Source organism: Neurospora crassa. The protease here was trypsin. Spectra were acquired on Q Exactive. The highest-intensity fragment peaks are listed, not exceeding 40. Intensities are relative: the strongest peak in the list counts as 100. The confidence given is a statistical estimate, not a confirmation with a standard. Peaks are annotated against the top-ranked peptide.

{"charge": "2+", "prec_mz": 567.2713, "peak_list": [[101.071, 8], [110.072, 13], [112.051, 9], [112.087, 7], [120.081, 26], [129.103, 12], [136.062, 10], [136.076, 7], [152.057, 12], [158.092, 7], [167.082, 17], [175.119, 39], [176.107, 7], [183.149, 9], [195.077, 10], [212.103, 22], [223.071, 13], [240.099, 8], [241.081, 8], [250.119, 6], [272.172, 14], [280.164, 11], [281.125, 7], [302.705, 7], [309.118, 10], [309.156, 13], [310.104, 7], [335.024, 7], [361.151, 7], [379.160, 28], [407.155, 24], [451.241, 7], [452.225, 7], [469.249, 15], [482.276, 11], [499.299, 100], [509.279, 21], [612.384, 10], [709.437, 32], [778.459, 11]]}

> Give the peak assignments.
y1 +R (175.119) | y4 +PNI (499.299) | y5 +L (612.384) | y6 +P (709.437) | y1-NH3 (158.092) | y4-NH3 (482.276) | y7-H3PO4 (778.459) | b2-H2O (240.099) | b2-NH3 (241.081) | a1 (101.071) | immonium R-NH3 (112.087)

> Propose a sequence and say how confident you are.
QES[Phospho]PLPNIR
Assignment confidence: very strong, 99%

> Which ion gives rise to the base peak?
Ion: y4. m/z: 499.299. Corresponds to the last 4 residues (PNIR), charge 1+.

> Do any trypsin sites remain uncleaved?
None present.

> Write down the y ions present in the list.
y1, y4, y5 and y6.

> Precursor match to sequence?
Error in ppm: +0.2 (calculated m/z 567.2712).